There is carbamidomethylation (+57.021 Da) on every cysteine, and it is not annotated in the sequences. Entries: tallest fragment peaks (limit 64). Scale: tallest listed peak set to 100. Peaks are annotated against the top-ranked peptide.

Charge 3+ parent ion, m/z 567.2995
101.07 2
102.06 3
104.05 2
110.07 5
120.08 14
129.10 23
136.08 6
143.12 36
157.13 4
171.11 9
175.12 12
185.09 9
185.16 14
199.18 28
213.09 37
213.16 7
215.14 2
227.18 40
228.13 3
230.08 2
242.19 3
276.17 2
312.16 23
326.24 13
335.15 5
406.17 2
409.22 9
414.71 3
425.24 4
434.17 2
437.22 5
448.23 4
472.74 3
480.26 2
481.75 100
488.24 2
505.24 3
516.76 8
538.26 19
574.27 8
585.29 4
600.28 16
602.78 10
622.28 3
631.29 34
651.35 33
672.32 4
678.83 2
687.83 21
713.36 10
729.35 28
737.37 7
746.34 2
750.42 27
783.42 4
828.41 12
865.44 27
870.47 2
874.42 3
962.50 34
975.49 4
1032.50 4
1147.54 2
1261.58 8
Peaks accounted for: 175.12 = y1; 335.15 = y2; 448.23 = y3; 585.29 = y4; 672.32 = y5; 729.35 = y6; 828.41 = y7; 414.71 = y7++; 975.49 = y8; 488.24 = y8++; 1032.50 = y9; 516.76 = y9++; 1147.54 = y10; 574.27 = y10++; 602.78 = y11++; 1261.58 = y12; 631.29 = y12++; 687.83 = y13++; 737.37 = y14++; 227.18 = b2; 326.24 = b3; 622.28 = y12-H2O++; 678.83 = y13-H2O++; 199.18 = a2; 228.13 = int. LGG; 230.08 = int. GGN[+0.9840]; 110.07 = immonium H; 120.08 = immonium F
Call: LLVLGGN[+0.9840]GFVGSHICR
ID confidence: probable
Modifications: deamidation on N7 | Elemental formula: C75H122N22O21S | Monoisotopic mass: 1698.8876 Da | Backbone bonds with an ion: 14 of 15 | Stretches of unproven order: none

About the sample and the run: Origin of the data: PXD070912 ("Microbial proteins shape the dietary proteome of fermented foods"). Conditions of this sample: material: tempeh; extract: SDS lysate, S-Trap tryptic peptides. The peptides result from digestion with trypsin. Acquisition: HCD on Orbitrap Exploris 480.